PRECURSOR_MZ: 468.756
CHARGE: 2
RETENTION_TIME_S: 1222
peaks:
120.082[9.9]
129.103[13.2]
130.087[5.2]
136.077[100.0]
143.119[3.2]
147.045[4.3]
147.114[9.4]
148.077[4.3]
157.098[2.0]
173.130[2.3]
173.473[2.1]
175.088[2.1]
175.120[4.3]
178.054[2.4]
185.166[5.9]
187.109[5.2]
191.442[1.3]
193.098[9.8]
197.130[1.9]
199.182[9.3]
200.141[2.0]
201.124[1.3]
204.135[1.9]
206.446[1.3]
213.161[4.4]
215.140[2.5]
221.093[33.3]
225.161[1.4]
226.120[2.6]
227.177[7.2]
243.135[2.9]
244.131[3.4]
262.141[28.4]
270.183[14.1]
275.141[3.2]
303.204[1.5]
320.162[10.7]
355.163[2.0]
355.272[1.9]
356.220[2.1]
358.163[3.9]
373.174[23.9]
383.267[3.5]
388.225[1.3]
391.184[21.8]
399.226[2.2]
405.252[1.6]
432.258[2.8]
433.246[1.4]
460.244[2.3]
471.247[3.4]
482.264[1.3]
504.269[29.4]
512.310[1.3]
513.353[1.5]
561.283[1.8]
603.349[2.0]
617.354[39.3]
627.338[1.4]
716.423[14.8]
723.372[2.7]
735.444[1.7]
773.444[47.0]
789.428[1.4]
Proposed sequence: YGVLIEDK
How sure: near certain, 99%
Modifications: none
Formula: C43H69N9O14
Matched intensity: 84%
Backbone bonds with an ion: 7 of 7
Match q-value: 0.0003
Peak labels:
m/z 136.08: Imm-Y
m/z 773.44: y7
m/z 617.35: y5
m/z 221.09: b2
m/z 504.27: y4
m/z 262.14: y2
m/z 373.17: y3-18
m/z 391.18: y3
m/z 716.42: y6
m/z 270.18: int GVL
m/z 129.10: y1-18
m/z 320.16: b3
m/z 193.10: a2
m/z 147.11: y1
m/z 199.18: int LI-28
m/z 227.18: int LI
m/z 185.17: int VL-28
m/z 130.09: y1-17
m/z 213.16: int VL
m/z 358.16: int IED
m/z 383.27: int GVLI
m/z 471.25: int LIED
m/z 244.13: y2-18
m/z 243.14: int IE
m/z 215.14: int IE-28
m/z 460.24: prec-17(2+)
m/z 356.22: int LIE
m/z 157.10: int GV
m/z 405.25: a4
m/z 433.25: b4

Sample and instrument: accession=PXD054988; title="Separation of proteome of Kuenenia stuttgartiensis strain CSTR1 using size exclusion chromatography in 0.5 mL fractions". The sample was obtained from Candidatus Kuenenia stuttgartensis. The sample: run type: fraction series; strain: CSTR1; material: cell extract; extract: size exclusion fraction F3 (0.5 mL); fraction: F3. Proteins were proteolysed with trypsin. Instrument and fragmentation method: Orbitrap Fusion, HCD.